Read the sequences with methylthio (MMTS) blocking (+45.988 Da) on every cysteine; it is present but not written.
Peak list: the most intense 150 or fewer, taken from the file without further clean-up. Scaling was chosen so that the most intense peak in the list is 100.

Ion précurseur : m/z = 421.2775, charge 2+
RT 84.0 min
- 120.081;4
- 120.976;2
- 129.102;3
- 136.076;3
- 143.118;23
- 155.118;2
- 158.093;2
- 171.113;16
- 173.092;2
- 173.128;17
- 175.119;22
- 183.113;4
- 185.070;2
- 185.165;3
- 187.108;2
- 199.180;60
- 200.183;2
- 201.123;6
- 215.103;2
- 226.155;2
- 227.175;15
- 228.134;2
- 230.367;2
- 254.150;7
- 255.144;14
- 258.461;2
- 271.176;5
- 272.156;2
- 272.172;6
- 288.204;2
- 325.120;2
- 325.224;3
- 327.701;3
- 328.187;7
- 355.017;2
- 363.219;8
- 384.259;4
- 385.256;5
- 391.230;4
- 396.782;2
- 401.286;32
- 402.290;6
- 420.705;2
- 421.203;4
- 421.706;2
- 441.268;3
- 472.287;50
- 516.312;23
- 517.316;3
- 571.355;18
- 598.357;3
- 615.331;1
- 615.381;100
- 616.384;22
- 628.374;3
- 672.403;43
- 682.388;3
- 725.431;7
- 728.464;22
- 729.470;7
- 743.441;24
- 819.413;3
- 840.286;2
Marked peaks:
| m/z | ion |
|---|---|
| 175.119 | y(1) |
| 288.204 | y(2) |
| 401.286 | y(3) |
| 516.312 | y(4) |
| 615.381 | y(5) |
| 728.464 | y(6) |
| 227.175 | b(2) |
| 441.268 | b(4) |
| 158.093 | y(1)-NH3 |
| 271.176 | y(2)-NH3 |
| 384.259 | y(3)-NH3 |
| 598.357 | y(5)-NH3 |
| 199.180 | a(2) |
| 187.108 | internal-VD-CO |
| 215.103 | internal-VD |
| 328.187 | internal-IVD |
| 200.183 | a(2) 13C |
| 402.290 | y(3) 13C |
| 517.316 | y(4) 13C |
| 616.384 | y(5) 13C |
| 729.470 | y(6) 13C |
Putative peptide: IIVDLLR
Confidence: likely
Other candidates: LLVDLLR - long shot; ILVDLIR - long shot; LIVDLLR - long shot
Leucine and isoleucine cannot be told apart here.
Precursor neutral mass: 840.540 Da

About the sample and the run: The sample comes from Marchantia polymorpha. The digesting enzyme was trypsin. The mass spectrometer used was Orbitrap Exploris 480, with HCD as the fragmentation method.